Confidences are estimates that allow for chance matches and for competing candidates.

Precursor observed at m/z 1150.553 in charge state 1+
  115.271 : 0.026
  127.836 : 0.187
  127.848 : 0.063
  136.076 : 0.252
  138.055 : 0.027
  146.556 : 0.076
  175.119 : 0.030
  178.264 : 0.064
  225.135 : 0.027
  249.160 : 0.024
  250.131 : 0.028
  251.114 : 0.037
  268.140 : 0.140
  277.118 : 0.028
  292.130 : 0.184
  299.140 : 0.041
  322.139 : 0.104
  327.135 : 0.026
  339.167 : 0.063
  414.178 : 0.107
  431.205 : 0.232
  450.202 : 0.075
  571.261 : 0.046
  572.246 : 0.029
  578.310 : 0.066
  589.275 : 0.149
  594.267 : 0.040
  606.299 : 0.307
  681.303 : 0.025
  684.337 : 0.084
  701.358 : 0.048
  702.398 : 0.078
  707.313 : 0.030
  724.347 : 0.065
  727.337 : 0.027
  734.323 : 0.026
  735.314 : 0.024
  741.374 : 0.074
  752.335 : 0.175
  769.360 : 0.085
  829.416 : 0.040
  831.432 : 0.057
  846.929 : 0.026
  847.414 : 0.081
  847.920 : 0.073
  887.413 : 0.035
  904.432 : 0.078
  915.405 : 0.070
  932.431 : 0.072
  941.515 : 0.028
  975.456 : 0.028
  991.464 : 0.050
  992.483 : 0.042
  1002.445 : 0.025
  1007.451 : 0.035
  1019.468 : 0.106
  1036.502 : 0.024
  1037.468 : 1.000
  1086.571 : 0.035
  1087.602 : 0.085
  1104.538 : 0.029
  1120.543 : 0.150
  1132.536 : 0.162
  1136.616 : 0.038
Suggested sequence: SAYQRYYSL, probability 99%
Modified residues: none
Calculated mass: 1149.5455 Da
Explained intensity: 35%
Cleavages seen: 7 of 8
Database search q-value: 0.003
Observed mass: 1149.546 Da
Ions assigned:
  115.271 : 0.026 ?
  127.836 : 0.187 ?
  127.848 : 0.063 ?
  136.076 : 0.252 imm(Y)
  138.055 : 0.027 ?
  146.556 : 0.076 ?
  175.119 : 0.030 ?
  178.264 : 0.064 ?
  225.135 : 0.027 ?
  249.160 : 0.024 ?
  250.131 : 0.028 ?
  251.114 : 0.037 ?
  268.140 : 0.140 ?
  277.118 : 0.028 ?
  292.130 : 0.184 ?
  299.140 : 0.041 ?
  322.139 : 0.104 b3+
  327.135 : 0.026 ?
  339.167 : 0.063 ?
  414.178 : 0.107 ?
  431.205 : 0.232 ?
  450.202 : 0.075 b4+
  571.261 : 0.046 ?
  572.246 : 0.029 ?
  578.310 : 0.066 ?
  589.275 : 0.149 b5-NH3+
  594.267 : 0.040 ?
  606.299 : 0.307 b5+
  681.303 : 0.025 ?
  684.337 : 0.084 y5-NH3+
  701.358 : 0.048 y5+
  702.398 : 0.078 ?
  707.313 : 0.030 ?
  724.347 : 0.065 ?
  727.337 : 0.027 ?
  734.323 : 0.026 ?
  735.314 : 0.024 ?
  741.374 : 0.074 ?
  752.335 : 0.175 b6-NH3+
  769.360 : 0.085 b6+
  829.416 : 0.040 y6+
  831.432 : 0.057 ?
  846.929 : 0.026 ?
  847.414 : 0.081 ?
  847.920 : 0.073 ?
  887.413 : 0.035 ?
  904.432 : 0.078 a7+
  915.405 : 0.070 b7-NH3+
  932.431 : 0.072 b7+
  941.515 : 0.028 ?
  975.456 : 0.028 y7-NH3+
  991.464 : 0.050 a8+
  992.483 : 0.042 y7+
  1002.445 : 0.025 b8-NH3+
  1007.451 : 0.035 ?
  1019.468 : 0.106 b8+
  1036.502 : 0.024 ?
  1037.468 : 1.000 ?
  1086.571 : 0.035 ?
  1087.602 : 0.085 ?
  1104.538 : 0.029 ?
  1120.543 : 0.150 ?
  1132.536 : 0.162 precursor-H2O+
  1136.616 : 0.038 ?

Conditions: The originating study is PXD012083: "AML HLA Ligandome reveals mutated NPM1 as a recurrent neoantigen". The sample material stems from Homo sapiens. Experimental condition: clinical group: acute myeloid leukemia; extract: HLA-bound peptides (immunoprecipitation). A protease was not used on the sample before the peptides were measured. The experiment used HCD for fragmentation.